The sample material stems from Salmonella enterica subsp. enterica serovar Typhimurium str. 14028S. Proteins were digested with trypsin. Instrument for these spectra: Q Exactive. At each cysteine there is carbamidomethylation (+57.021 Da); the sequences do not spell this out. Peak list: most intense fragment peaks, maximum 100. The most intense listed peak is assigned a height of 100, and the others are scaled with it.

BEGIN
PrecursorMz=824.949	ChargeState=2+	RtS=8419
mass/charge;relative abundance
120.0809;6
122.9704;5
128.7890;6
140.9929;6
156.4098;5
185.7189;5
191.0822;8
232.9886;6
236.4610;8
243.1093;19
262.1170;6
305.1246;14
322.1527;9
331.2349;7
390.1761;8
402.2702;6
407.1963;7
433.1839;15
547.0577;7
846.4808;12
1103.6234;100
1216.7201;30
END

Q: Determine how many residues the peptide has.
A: Number of residues: 15.

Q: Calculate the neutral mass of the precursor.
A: 1647.883 Da, which is the difference m/z − 1.00728 multiplied by 2.

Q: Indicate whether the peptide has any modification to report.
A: Yes; carbamylation on the N-terminus.

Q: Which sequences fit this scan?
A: (carb)-FNQIGSLTETLAAIK (prob. 85%)

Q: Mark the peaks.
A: F immonium at 120.0809; b1+ at 191.0822; internal-NQ at 243.1093; b2+ at 305.1246; y3+ at 331.2349; y4+ at 402.2702; b3+ at 433.1839; y8+ at 846.4808; y11+ at 1103.6234; y12+ at 1216.7201

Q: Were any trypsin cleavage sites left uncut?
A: It has none.